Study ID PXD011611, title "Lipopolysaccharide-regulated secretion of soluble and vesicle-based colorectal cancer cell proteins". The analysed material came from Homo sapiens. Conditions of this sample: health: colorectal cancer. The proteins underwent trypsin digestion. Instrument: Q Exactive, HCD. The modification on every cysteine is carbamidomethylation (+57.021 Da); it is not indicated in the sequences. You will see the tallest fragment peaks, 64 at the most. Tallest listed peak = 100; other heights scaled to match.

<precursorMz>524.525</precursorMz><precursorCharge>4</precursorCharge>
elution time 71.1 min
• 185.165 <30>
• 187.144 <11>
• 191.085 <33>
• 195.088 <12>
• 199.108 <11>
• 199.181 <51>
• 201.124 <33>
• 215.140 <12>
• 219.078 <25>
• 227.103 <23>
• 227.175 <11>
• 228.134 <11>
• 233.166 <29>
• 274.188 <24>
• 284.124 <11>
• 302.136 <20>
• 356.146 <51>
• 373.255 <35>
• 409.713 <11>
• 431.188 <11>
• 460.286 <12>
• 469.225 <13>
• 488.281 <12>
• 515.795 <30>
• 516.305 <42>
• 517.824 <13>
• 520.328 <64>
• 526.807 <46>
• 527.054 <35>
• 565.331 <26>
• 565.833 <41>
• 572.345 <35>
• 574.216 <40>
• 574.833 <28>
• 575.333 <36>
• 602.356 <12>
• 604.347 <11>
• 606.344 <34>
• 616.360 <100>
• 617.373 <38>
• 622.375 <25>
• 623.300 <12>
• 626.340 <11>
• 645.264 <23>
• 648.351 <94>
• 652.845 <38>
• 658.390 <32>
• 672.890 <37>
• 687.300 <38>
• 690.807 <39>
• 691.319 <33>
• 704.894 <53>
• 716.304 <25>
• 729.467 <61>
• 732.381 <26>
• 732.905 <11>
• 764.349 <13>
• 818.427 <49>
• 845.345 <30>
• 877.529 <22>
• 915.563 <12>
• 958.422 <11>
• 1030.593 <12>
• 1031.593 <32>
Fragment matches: y2 +VR (274.188) | y3 +V (373.255) | y4 +F (520.328) | y7 +PFL (877.529) | y9++ +DR (574.833) | y10++ +M[Oxidation] (648.351) | y11++ +I (704.894) | y15+++ (626.340) | b2 +M[Oxidation]A (219.078) | b5 +PEE (574.216) | b6 +I (687.300) | y9-H2O++ (565.833) | y11-CH4SO++ (672.890) | b6-CH4SO (623.300) | a2 (191.085) | int(PEE) (356.146) | int(PFLFV) (604.347) | y9++ 13C (575.333)
Proposed sequence: M[Oxidation]APEEIIM[Oxidation]DRPFLFVVR
Est. probability: 0.99
Also possible: n/a
Formula: C95H151N23O26S2 | Matched intensity: 35% | Cleavages seen: 9 of 16 | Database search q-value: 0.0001 | Taxon: Homo sapiens | Precursor neutral mass: 2094.071 Da | Stretches of unproven order: M1-A2, P3-E5, D9-R10, P11-L13, V16-R17